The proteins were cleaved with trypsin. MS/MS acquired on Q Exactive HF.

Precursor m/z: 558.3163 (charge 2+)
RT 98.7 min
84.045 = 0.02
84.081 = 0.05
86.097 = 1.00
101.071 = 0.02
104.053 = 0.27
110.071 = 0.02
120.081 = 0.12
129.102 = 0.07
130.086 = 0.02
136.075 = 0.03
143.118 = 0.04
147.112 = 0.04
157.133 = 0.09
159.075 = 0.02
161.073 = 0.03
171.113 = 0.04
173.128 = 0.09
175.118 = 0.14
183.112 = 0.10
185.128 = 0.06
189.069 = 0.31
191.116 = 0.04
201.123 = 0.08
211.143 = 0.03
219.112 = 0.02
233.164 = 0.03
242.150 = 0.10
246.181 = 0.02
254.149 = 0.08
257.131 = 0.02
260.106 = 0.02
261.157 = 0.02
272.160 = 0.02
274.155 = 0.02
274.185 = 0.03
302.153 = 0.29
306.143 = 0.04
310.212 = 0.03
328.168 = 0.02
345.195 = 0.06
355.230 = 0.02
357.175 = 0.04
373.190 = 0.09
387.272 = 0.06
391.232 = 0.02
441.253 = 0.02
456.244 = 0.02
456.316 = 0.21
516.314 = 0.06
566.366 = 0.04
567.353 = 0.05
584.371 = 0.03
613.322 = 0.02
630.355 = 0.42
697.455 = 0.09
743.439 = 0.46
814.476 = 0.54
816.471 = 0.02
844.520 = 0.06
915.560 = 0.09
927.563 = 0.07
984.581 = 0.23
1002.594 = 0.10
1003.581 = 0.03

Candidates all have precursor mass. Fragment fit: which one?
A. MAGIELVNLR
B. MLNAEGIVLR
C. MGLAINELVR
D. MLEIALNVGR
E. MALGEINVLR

Answer: C
Counting the matched b and y ions gives 5 for A, 3 for B, 12 for C, 2 for D and 5 for E.

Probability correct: 0.99
Peak assignments:
immonium E-H2O	84.045
immonium L/I	86.097
immonium M	104.053
int GL-CO	143.118
int LA-CO	157.133
a2	161.073
int GL	171.113
y1	175.118
int LA	185.128
b2	189.069
int GLA	242.150
a3	274.155
y2	274.185
b3	302.153
a4	345.195
int INE	357.175
b4	373.190
y3	387.272
int NELV	456.244
y4	516.314
y5	630.355
y6	743.439
y7	814.476
y8	927.563
y9	984.581
Further peaks fit a co-eluting peptide: ISAFLQPLVK/2 at m/z 558.34, with y1 147.112, b2 201.123, y2 246.181, b3 272.160, y4 456.316, y5 584.371, y6 697.455, y8 915.560, y9 1002.594